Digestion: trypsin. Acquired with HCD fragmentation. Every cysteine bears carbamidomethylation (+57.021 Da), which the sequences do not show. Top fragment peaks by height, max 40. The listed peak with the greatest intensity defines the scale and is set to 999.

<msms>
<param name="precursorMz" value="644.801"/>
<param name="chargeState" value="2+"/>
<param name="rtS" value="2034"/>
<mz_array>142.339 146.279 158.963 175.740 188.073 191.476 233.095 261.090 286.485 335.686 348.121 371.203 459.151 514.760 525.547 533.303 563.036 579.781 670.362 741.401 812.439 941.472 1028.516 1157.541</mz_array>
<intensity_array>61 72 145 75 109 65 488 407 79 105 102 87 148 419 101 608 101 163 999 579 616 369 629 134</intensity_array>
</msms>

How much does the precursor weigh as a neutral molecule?
Taking the proton mass 1.00728 off the m/z and then multiplying by 2 gives 1287.587 Da.

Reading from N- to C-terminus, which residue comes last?
R (arginine).

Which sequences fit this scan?
1. MESEAAHGTVTR (confident)

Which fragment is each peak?
a2: 233.095
b2: 261.090
y6(2+): 335.686
b3: 348.121
y7(2+): 371.203
b4-H2O: 459.151
y10(2+): 514.760
y5: 533.303
y6: 670.362
y7: 741.401
y8: 812.439
y9: 941.472
y10: 1028.516
y11: 1157.541

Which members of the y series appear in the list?
y5, y6, y7, y8, y9, y10 and y11.

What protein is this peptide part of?
Isocitrate dehydrogenase [NADP] (B9G79_01070, A0A1Z3N448, Bdellovibrio bacteriovorus), residues 302 to 313 (shared; other genes: 2).